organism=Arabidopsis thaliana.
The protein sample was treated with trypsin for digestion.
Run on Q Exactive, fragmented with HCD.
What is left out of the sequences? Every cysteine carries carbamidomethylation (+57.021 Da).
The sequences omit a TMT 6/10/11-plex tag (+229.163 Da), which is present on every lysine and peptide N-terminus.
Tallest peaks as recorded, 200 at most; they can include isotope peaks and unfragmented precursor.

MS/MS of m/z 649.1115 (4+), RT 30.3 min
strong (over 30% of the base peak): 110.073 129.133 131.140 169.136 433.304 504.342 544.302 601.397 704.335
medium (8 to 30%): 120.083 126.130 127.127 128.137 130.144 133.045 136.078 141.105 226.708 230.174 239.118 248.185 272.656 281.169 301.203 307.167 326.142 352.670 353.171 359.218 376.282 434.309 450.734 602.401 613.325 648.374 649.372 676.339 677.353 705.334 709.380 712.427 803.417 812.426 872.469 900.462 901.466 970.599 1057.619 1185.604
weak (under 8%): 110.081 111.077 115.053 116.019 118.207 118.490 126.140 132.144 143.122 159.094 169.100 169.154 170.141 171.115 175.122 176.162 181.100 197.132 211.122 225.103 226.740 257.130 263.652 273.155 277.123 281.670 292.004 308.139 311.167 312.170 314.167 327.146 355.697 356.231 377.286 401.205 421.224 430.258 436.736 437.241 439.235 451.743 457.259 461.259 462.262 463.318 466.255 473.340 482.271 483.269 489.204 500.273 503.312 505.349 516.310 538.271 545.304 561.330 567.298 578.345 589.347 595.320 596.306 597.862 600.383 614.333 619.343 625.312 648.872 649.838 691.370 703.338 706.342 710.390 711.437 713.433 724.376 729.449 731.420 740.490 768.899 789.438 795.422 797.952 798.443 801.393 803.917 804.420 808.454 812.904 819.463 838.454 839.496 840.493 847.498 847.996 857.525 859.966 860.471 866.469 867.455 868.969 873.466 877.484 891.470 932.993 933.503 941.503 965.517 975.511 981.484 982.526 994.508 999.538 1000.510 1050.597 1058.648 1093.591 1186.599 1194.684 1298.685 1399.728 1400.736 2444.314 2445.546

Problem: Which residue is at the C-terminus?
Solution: K, that is, lysine.

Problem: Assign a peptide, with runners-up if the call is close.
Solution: EANCPVVADITHSLQQPAGK, 0.99

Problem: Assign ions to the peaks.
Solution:
| m/z | ion |
|---|---|
| 110.073 | H immonium |
| 111.077 | H immonium M+1 |
| 126.130 | tag reporter |
| 127.127 | tag reporter |
| 128.137 | tag reporter |
| 129.133 | tag reporter |
| 130.144 | tag reporter |
| 131.140 | tag reporter |
| 132.144 | tag reporter M+1 |
| 133.045 | C(cam) immonium |
| 141.105 | internal PA-CO |
| 143.122 | internal VA-CO |
| 169.100 | internal PA |
| 169.136 | internal PV-CO |
| 170.141 | internal PV-CO M+1 |
| 171.115 | internal VA |
| 197.132 | internal PV |
| 211.122 | internal TH-CO |
| 225.103 | internal HS |
| 230.174 | whole tag |
| 239.118 | internal TH |
| 257.130 | internal QQ |
| 301.203 | y4^2 |
| 359.218 | b1 |
| 376.282 | y1 |
| 377.286 | y1 M+1 |
| 401.205 | internal ADIT |
| 430.258 | b2 |
| 433.304 | y2 |
| 434.309 | y2 M+1 |
| 439.235 | internal ITHS |
| 466.255 | internal HSLQ |
| 482.271 | internal PVVAD |
| 504.342 | y3 |
| 505.349 | y3 M+1 |
| 516.310 | a3 |
| 544.302 | b3 |
| 545.304 | b3 M+1 |
| 589.347 | y9-NH3^2 |
| 597.862 | y9^2 |
| 601.397 | y4 |
| 602.401 | y4 M+1 |
| 676.339 | a4 |
| 677.353 | a4 M+1 |
| 704.335 | b4 |
| 705.334 | b4 M+1 |
| 706.342 | b4 M+2 |
| 712.427 | y5-NH3 |
| 713.433 | y5-NH3 M+1 |
| 729.449 | y5 |
| 768.899 | b12^2 |
| 789.438 | y13-NH3^2 |
| 797.952 | y13^2 |
| 798.443 | y13^2 M+1 |
| 801.393 | b5 |
| 803.417 | b13-H2O^2 |
| 803.917 | b13-H2O^2 M+1 |
| 804.420 | b13-H2O^2 M+2 |
| 812.426 | b13^2 |
| 840.493 | y6-NH3 |
| 847.498 | y14^2 |
| 847.996 | y14^2 M+1 |
| 857.525 | y6 |
| 859.966 | b14-H2O^2 |
| 860.471 | b14-H2O^2 M+1 |
| 868.969 | b14^2 |
| 872.469 | a6 |
| 873.466 | a6 M+1 |
| 900.462 | b6 |
| 901.466 | b6 M+1 |
| 932.993 | b15^2 |
| 933.503 | b15^2 M+1 |
| 970.599 | y7 |
| 999.538 | b7 |
| 1057.619 | y8 |
| 1185.604 | b9 |
| 1186.599 | b9 M+1 |
| 1194.684 | y9 |
| 1298.685 | b10 |
| 1399.728 | b11 |
| 1400.736 | b11 M+1 |

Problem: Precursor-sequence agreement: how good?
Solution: Calculation gives m/z 649.1007, hence an error of +16.7 ppm.

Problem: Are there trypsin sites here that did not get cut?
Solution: It has none.